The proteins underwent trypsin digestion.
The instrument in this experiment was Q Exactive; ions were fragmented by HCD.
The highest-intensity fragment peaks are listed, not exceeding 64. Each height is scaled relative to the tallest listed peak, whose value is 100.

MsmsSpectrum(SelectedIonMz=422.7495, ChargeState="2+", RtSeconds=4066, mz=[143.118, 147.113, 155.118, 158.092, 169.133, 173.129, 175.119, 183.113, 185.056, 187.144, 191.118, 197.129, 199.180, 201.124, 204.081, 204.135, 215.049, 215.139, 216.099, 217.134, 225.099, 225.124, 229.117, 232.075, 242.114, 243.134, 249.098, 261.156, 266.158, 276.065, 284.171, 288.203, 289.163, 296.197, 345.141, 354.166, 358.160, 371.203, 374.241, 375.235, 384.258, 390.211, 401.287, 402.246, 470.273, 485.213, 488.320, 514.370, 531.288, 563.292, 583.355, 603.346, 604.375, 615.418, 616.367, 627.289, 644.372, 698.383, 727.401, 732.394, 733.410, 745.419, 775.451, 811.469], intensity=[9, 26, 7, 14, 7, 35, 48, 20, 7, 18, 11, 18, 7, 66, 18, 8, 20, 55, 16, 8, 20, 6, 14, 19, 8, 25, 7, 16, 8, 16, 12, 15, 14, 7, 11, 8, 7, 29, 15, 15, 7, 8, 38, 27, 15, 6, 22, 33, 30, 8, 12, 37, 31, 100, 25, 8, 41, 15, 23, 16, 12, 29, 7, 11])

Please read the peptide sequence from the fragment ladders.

Converting the precursor at m/z 422.7495 (2+) to neutral mass gives 843.484 Da.

y-ion ladder, read starting at the C-terminus, from H2O plus a proton (19.018):
y1 175.119: +156.101 = R
y? 289.163: +114.044 = perhaps N, or G + G
y? 402.246: +113.083 = L/I
y? 531.288: +129.042 = E
y? 644.372: +113.084 = L/I
y? 745.419: +101.047 = T
What remains between the final y ion and the whole peptide (MH+)? 99.07 = V

Putting the steps together: VTLEL[gap 114.044]R. This is not a full sequence. Each L may be isoleucine.

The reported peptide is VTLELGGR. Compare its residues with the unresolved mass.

Gap 114.044 -> GG (114.043)
Calculated mass 843.481 Da; observed 843.484 Da.

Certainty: 0.99
Fragment matches: 201.124 [b(2)], 175.119 [y(1)], 644.372 [y(6)], 173.129 [a(2)], 531.288 [y(5)], 745.419 [y(7)], 402.246 [y(4)], 183.113 [b(2)-H2O], 158.092 [y(1)-NH3], 289.163 [y(3)], 296.197 [b(3)-H2O]
Probably co-isolated: LSQELDLVSHK (3+, m/z 423.57): 147.113 [y(1)], 284.171 [y(2)], 371.203 [y(3)], 470.273 [y(4)], 583.355 [y(5)], 698.383 [y(6)], 811.469 [y(7)]